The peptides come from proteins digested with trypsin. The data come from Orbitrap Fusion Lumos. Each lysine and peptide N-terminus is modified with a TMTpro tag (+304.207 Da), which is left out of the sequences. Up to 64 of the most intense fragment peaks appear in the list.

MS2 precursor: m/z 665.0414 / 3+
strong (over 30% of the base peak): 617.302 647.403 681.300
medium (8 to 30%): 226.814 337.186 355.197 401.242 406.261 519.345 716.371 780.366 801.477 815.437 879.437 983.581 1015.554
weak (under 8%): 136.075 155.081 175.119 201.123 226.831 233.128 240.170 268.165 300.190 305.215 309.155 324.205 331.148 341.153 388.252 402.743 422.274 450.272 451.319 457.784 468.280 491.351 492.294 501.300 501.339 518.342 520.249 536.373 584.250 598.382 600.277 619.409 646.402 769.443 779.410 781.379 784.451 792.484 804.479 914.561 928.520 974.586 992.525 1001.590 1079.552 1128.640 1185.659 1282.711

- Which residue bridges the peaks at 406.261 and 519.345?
  The gap is 113.084, which matches leucine or isoleucine (L/I), residue mass 113.084.

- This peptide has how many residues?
  Residues: 15.

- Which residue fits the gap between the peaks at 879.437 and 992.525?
  The gap amounts to 113.088; the matching residue is leucine or isoleucine (L/I) at residue mass 113.084.

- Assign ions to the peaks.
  {"175.119": "y1 +R", "584.250": "y4 +FM[Oxidation]D", "681.300": "y5 +P", "341.153": "y5(2+)", "780.366": "y6 +V", "879.437": "y7 +V", "992.525": "y8 +L", "1079.552": "y9 +S", "406.261": "b1 +T", "519.345": "b2 +L", "647.403": "b3 +Q", "801.477": "b5 +PG", "914.561": "b6 +L", "1001.590": "b7 +S", "520.249": "y4-CH4SO", "617.302": "y5-CH4SO", "309.155": "y5-CH4SO(2+)", "716.371": "y6-CH4SO", "815.437": "y7-CH4SO", "928.520": "y8-CH4SO", "1015.554": "y9-CH4SO", "1128.640": "y10-CH4SO", "1185.659": "y11-CH4SO", "1282.711": "y12-CH4SO", "501.339": "b2-H2O", "784.451": "b5-NH3", "983.581": "b7-H2O", "491.351": "a2", "619.409": "a3", "155.081": "int PG", "201.123": "int LS", "268.165": "int PGL", "300.190": "int SLV", "355.197": "int PGLS", "468.280": "int PGLSL", "305.215": "tag ion"}

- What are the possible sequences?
    TLQPGLSLVVPFM[Oxidation]DR [99%]